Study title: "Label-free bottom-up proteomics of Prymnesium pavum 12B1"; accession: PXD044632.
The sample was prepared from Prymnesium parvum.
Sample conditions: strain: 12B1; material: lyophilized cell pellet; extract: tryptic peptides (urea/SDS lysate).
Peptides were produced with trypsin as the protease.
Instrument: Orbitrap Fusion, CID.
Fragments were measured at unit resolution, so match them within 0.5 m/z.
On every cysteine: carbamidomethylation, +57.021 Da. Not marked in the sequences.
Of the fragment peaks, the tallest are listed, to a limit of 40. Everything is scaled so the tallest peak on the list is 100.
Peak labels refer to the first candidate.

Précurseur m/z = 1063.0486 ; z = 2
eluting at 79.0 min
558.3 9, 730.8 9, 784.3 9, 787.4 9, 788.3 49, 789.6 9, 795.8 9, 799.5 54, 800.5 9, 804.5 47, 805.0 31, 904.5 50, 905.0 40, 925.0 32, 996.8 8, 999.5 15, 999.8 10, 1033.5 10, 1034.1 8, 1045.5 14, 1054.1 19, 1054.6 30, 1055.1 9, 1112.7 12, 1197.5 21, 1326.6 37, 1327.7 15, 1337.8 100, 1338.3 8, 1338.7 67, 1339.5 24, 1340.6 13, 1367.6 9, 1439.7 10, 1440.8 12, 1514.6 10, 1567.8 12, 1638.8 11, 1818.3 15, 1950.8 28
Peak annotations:
  558.3 y5
  799.5 y7
  999.5 y9
  1112.7 y10
  1337.8 y13
  804.5 y15++
  904.5 y17++
  788.3 b7
  1197.5 b12
  1326.6 b13
  1439.7 b14
  1567.8 b15
  784.3 b15++
  1638.8 b16
  1950.8 b19
  1054.1 precursor-H2O++
  800.5 y7 isotope
  1327.7 b13 isotope
Proposed sequence: STEAENRPGAIAELQAQIAR (99%)
Formula: C88H149N29O32
Explained intensity: 57%
Cleavages seen: 11 of 19
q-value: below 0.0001
Species: Prymnesium parvum
Precursor neutral mass: 2124.083 Da
Stretches of unproven order: S1-E3, A4-E5, N6-R7, P8-A10, Q17-A19